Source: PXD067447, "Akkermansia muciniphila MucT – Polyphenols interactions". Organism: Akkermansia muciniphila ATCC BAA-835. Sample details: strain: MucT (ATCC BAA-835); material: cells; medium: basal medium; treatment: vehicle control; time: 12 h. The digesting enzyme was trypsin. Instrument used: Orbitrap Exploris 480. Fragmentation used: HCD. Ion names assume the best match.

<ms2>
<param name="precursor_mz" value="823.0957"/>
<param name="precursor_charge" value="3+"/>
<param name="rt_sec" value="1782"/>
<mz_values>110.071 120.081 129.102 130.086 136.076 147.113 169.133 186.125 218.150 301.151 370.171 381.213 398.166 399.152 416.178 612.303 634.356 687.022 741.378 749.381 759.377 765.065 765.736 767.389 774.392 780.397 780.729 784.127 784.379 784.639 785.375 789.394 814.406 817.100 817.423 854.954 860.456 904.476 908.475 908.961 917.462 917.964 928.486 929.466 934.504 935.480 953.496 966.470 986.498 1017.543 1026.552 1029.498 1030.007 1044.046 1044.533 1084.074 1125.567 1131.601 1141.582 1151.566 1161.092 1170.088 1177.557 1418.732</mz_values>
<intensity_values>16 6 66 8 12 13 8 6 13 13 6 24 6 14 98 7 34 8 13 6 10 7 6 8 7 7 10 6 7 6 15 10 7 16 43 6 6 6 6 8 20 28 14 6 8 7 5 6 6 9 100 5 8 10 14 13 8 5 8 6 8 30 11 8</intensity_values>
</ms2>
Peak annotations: 147.11 = y1+ +K; 218.15 = y2+ +A; 381.21 = y3+ +Y; 634.36 = y6+ +GPV; 749.38 = y7+ +D; 934.50 = y9+ +GK; 741.38 = y13++; 854.95 = y15++ +NL; 928.49 = y16++ +F; 1026.55 = y18++ +PV; 1084.07 = y19++ +D; 1141.58 = y20++ +D; 1170.09 = y21++ +G; 780.40 = y21+++; 186.13 = b2+ +KG; 301.15 = b3+ +D; 416.18 = b4+ +D; 612.30 = b6+ +PV; 759.38 = b7+ +F; 986.50 = b9+ +NL; 1418.73 = b12+ +IYR; 767.39 = b13++ +D; 917.46 = b16++ +GKD; 1044.05 = b19++ +GPV; 1125.57 = b20++ +Y; 1161.09 = b21++ +A; 129.10 = y1-H2O+; 130.09 = y1-NH3+; 860.46 = y8-NH3+; 1017.54 = y18-H2O++; 398.17 = b4-H2O+; 399.15 = b4-NH3+; 908.96 = b16-NH3++; 817.10 = parent-H2O+++; 817.42 = parent-NH3+++; 120.08 = F immonium; 136.08 = Y immonium; 780.73 = y21+++ M+1; 917.96 = b16++ M+1
Suggested sequence: KGDDPVFNLIYRDGKDGPVYAK - high, 99%
Monoisotopic mass: 2466.2543 Da | Precursor mass error: +4.4 ppm | Share of listed intensity explained: 79% | Cleavages seen: 14 of 21 | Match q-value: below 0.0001 | From protein: DNA topoisomerase (ATP-hydrolyzing) (Amuc_0128, B2ULS8) | Location: 529-550 | Organism: Akkermansia muciniphila | Order taken from the database: P5-V6, N8-L9, I10-R12, G14-K15, G17-V19